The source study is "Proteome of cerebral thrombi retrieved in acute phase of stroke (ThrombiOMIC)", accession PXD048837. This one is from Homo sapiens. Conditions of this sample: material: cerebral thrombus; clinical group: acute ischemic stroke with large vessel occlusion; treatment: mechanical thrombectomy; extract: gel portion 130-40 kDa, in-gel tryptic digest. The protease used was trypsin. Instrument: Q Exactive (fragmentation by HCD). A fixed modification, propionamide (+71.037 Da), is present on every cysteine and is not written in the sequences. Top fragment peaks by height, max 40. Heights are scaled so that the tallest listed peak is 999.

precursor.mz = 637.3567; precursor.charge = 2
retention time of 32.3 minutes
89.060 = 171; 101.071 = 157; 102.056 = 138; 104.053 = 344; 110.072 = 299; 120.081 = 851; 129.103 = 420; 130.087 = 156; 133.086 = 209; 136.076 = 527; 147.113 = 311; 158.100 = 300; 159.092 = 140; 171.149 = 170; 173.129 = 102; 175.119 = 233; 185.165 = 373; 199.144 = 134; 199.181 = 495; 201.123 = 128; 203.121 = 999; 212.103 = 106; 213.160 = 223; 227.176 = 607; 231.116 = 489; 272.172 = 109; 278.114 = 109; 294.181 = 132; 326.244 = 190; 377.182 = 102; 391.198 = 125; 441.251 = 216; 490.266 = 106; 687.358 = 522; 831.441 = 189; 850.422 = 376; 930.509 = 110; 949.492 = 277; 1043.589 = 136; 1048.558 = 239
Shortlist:
1. MVLVNYIFFK 99%
Mods: none
Calculated mass: 1272.6941 Da
Precursor error: +3.8 ppm
Share of listed intensity explained: 54%
Backbone bonds with an ion: 6 of 9
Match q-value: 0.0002
Protein match: Alpha-1-antichymotrypsin (SERPINA3, P01011)
Peptide ends: one end was not made by the enzyme
Interpreted peaks: 104.053 is immonium M | 120.081 is immonium F | 129.103 is y_1-H2O | 130.087 is y_1-NH3 | 136.076 is immonium Y | 147.113 is y_1 | 185.165 is int. VL-CO | 203.121 is a_2 | 213.160 is int. VL | 231.116 is b_2 | 278.114 is int. NY | 294.181 is y_2 | 377.182 is int. VNY | 391.198 is int. NYI | 441.251 is y_3 | 490.266 is int. LVNY | 831.441 is y_6 | 930.509 is y_7 | 1043.589 is y_8